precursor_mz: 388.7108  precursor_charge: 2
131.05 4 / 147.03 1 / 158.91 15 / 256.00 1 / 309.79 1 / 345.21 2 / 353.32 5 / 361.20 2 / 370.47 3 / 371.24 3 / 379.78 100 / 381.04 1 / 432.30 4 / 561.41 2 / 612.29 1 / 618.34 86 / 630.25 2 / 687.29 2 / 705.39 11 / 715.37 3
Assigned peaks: y1 at 147.03; y3 at 361.20; y4 at 432.30; y5 at 561.41; y6 at 618.34; y7 at 705.39; y7++ at 353.32; b2 at 158.91; b4 at 345.21; b7 at 630.25; y7-H2O at 687.29; b7-H2O at 612.29; a2 at 131.05; parent-H2O++ at 379.78
Assignment: ASGEATLK (99%)
Formula: C32H57N9O13 | Intensity explained: 95% | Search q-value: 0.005 | Protein's organism: Homo sapiens | Measured neutral mass: 775.407 Da | Residues whose order the peaks leave open: T6-L7

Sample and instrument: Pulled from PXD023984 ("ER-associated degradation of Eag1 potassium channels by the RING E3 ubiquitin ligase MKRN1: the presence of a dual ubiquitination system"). The sample derives from Homo sapiens. The sample: strain: HEK293T; material: cells; genotype: Eag1 (KCNH1) overexpression; treatment: MG132; dose: 10 µM; time: 6 h; extract: anti-Eag1 immunoprecipitate, SDS-PAGE gel band, in-gel trypsin digest; method: nanoLC-MS/MS, C18, positive mode, data-dependent CID, Orbitrap. The sample was digested using trypsin. Fragment m/z values are accurate only to about 0.5.